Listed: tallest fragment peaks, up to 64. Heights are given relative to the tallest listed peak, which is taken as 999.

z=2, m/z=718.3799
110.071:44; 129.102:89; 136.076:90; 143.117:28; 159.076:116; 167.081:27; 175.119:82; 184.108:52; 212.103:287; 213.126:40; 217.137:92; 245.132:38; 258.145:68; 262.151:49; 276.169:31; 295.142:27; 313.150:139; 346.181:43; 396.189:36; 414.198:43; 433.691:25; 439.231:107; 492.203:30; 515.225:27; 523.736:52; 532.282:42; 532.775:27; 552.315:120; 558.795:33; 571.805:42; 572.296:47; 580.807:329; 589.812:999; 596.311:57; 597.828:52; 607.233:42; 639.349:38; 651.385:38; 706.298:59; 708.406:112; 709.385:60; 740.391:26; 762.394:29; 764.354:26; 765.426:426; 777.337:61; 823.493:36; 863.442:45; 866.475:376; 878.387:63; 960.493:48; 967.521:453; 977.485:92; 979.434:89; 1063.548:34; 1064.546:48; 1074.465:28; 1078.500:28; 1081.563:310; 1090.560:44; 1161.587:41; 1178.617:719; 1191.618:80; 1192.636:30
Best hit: TGVPNTTGGVIYTR (almost certain, 99%)
Modified residues: none; Molecular formula: C62H102N18O21; Intensity explained: 75%; Bonds covered: 12 of 13; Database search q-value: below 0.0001; Residues whose order the peaks leave open: T1-G2
Ion assignments:
- 136.076: imm. Y
- 159.076: b2
- 175.119: y1
- 184.108: int(PN-28)
- 212.103: int(PN)
- 258.145: b3
- 276.169: y2
- 295.142: int(PNT-18)
- 313.150: int(PNT)
- 414.198: int(PNTT)
- 439.231: y3
- 532.282: y10-18^2+
- 532.775: y10-17^2+
- 552.315: y4
- 580.807: y11-18^2+
- 589.812: y11^2+
- 639.349: y12^2+
- 651.385: y5
- 708.406: y6
- 765.426: y7
- 866.475: y8
- 967.521: y9
- 1063.548: y10-18
- 1064.546: y10-17
- 1081.563: y10
- 1161.587: y11-17
- 1178.617: y11

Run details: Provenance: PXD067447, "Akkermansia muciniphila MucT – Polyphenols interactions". Organism: Akkermansia muciniphila ATCC BAA-835. Conditions of this sample: strain: MucT (ATCC BAA-835); material: cells; medium: basal medium; treatment: vehicle control; time: 21 h. The protease used was trypsin. Spectra were recorded on Orbitrap Exploris 480 using HCD fragmentation.